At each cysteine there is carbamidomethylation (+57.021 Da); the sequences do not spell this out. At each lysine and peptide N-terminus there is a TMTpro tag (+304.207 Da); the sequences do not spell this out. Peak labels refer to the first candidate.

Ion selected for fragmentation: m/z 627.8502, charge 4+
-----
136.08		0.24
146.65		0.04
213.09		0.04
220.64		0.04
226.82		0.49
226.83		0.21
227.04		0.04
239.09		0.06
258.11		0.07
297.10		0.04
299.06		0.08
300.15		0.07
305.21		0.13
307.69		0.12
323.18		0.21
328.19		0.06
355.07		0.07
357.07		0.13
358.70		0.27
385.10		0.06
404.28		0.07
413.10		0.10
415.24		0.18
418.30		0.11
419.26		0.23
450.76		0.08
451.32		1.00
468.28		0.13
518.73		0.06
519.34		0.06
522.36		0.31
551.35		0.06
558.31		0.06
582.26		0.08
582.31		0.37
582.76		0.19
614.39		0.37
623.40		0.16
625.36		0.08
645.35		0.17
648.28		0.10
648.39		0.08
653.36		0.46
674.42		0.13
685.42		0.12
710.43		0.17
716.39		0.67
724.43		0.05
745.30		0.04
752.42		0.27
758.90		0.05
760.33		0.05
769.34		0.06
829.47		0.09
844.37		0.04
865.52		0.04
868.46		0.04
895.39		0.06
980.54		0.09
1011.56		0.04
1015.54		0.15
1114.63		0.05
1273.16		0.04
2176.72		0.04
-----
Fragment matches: 258.11 -> internal GAE, 300.15 -> internal IAD, 305.21 -> tag ion, 328.19 -> internal DVI, 419.26 -> b1, 451.32 -> y1, 522.36 -> y2, 623.40 -> y3, 645.35 -> b3, 710.43 -> y4, 716.39 -> b4, 829.47 -> b5, 1011.56 -> y7, 1015.54 -> b7
Best hit: NPEAIADVIAAGAETASTAK
Est. probability: 99%
PTMs: only the fixed ones; Calculated monoisotopic mass: 2507.3728 Da; Explained intensity: 36%; Backbone bonds with an ion: 10 of 19; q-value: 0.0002; Measured neutral mass: 2507.372 Da; Order not fixed by the main ion series: P2-E3, A6-D7, V8-A13, E14-A16

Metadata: The protease here was trypsin. Measured on Orbitrap Fusion Lumos.